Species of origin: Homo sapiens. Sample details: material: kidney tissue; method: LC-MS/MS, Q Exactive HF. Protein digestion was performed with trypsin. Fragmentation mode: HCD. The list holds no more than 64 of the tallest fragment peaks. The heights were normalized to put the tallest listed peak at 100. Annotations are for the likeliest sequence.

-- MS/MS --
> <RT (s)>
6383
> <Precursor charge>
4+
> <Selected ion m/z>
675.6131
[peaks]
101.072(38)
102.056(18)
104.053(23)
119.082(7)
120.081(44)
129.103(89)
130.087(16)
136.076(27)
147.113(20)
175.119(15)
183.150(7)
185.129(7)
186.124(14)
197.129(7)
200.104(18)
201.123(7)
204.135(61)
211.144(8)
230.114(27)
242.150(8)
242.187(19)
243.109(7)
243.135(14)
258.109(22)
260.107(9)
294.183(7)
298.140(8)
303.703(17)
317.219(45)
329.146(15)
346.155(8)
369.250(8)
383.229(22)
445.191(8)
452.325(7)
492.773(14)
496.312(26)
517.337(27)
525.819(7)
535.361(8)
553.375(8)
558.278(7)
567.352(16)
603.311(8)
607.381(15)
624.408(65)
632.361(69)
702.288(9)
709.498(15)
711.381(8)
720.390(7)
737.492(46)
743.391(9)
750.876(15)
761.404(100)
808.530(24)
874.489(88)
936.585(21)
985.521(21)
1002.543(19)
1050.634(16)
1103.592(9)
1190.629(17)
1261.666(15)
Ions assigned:
- 147.11: y1 +K
- 204.14: y2 +G
- 317.22: y3 +L
- 517.34: y5 +SL
- 632.36: y6 +D
- 761.40: y7 +E
- 874.49: y8 +L
- 1002.54: y9 +Q
- 1103.59: y10 +T
- 1190.63: y11 +S
- 1261.67: y12 +A
- 242.19: b2 +KL
- 452.33: b4 +PL
- 553.38: b5 +T
- 624.41: b6 +A
- 737.49: b7 +L
- 369.25: b7++
- 808.53: b8 +A
- 936.59: b9 +Q
- 1050.63: b10 +N
- 525.82: b10++
- 129.10: y1-H2O
- 130.09: y1-NH3
- 186.12: y2-H2O
- 743.39: y7-H2O
- 985.52: y9-NH3
- 492.77: y9-H2O++
- 750.88: y14-H2O++
- 535.36: b5-H2O
- 607.38: b6-NH3
- 303.70: b6-H2O++
- 711.38: b13-NH3++
- 709.50: a7
- 183.15: internal LP-CO
- 185.13: internal AL
- 200.10: internal AQ
- 201.12: internal SL
- 211.14: internal LP
- 230.11: internal TQ
- 242.15: internal QL
- 243.11: internal QN
- 243.14: internal LE
- 258.11: internal QE
- 260.11: internal MQ
- 329.15: internal QEA
- 383.23: internal PLTA
- 445.19: internal LEDS
- 496.31: internal PLTAL
- 567.35: internal PLTALA
- 101.07: immonium Q
- 102.06: immonium E
- 104.05: immonium M
ID: KLPLTALAQNMQEASTQLEDSLLGK
Chance of being right: 0.99
Mods: none | Molecular formula: C116H199N31O40S | Precursor error: +0.8 ppm | Matched intensity: 89% | Backbone bonds with an ion: 19 of 24 | Source protein: Rho GTPase-activating protein 17 (ARHGAP17, Q68EM7) | Measured neutral mass: 2698.423 Da | Stretches of unproven order: K1-L2, P3-L4, M11-E13, S21-L22